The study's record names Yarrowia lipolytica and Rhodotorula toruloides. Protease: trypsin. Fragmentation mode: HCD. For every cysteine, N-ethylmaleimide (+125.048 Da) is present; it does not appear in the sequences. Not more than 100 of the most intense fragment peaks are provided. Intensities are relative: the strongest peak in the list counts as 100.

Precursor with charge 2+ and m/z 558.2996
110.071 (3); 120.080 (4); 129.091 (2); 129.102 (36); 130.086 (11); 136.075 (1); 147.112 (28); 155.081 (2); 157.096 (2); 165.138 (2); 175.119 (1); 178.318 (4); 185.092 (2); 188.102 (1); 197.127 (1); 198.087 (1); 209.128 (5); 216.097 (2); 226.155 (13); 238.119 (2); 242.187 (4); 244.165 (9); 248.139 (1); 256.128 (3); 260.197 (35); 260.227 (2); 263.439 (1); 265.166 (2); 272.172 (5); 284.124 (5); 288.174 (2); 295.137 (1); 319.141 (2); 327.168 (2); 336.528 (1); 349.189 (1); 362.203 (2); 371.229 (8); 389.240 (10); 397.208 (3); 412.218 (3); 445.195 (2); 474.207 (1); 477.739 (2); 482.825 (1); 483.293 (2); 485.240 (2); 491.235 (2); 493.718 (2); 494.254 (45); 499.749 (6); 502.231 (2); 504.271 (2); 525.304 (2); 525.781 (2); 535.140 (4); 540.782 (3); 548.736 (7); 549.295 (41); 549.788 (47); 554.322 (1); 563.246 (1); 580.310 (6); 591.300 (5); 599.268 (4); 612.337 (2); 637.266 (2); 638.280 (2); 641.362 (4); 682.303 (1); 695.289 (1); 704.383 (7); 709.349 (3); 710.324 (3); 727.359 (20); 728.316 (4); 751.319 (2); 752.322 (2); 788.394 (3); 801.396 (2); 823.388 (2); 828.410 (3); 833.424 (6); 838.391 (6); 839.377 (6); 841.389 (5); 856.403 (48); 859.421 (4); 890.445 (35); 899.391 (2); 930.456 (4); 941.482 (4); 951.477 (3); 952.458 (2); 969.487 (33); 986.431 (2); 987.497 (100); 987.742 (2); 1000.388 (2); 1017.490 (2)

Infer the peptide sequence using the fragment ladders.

The precursor at m/z 558.2996, charge 2+, has a neutral mass of 1114.585 Da.

y series | from C-terminus | start H2O + H+ (19.018):
y1 147.112: +128.094 = K
y2 260.197: +113.085 = L/I
y3 389.240: +129.043 = E
y4 504.271: +115.031 = D
y5 591.300: +87.029 = S
y6 704.383: +113.083 = L/I
y7 833.424: +129.041 = E
y8 890.445: +57.021 = G
y9 987.497: +97.052 = P
From the last y ion up to MH+: 128.09 = K

b ions: N-terminus first, starting mass one proton (1.007):
b2 226.155: +225.148 = possibly K + P
b? 412.218: +186.063 = possibly W, or A + D, or E + G
b? 525.304: +113.086 = L/I
b? 612.337: +87.033 = S
b? 727.359: +115.022 = D
b? 856.403: +129.044 = E
b? 969.487: +113.084 = L/I
Difference between MH+ less water and the last b ion: 128.09 = K

Peptide matched to the spectrum: KPGELSDELK, computed mass 1114.587 Da. Caveat: nothing in these steps tells L from I.

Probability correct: 0.99
Peak assignments:
| m/z | ion |
|---|---|
| 129.10 | y(1)-H2O |
| 130.09 | y(1)-NH3 |
| 147.11 | y(1) |
| 155.08 | int(PG) |
| 209.13 | b(2)-NH3 |
| 226.16 | b(2) |
| 242.19 | y(2)-H2O |
| 260.20 | y(2) |
| 265.17 | b(3)-H2O |
| 284.12 | int(PGE) |
| 371.23 | y(3)-H2O |
| 389.24 | y(3) |
| 397.21 | int(PGEL) |
| 412.22 | b(4) |
| 445.20 | int(ELSD) |
| 494.25 | y(9)^2+ |
| 504.27 | y(4) |
| 525.30 | b(5) |
| 549.30 | p-H2O^2+ |
| 549.79 | p-NH3^2+ |
| 591.30 | y(5) |
| 599.27 | int(PGELSD) |
| 612.34 | b(6) |
| 704.38 | y(6) |
| 709.35 | b(7)-H2O |
| 727.36 | b(7) |
| 828.41 | a(8) |
| 833.42 | y(7) |
| 838.39 | b(8)-H2O |
| 839.38 | b(8)-NH3 |
| 856.40 | b(8) |
| 890.45 | y(8) |
| 951.48 | b(9)-H2O |
| 952.46 | b(9)-NH3 |
| 969.49 | b(9) |
| 987.50 | y(9) |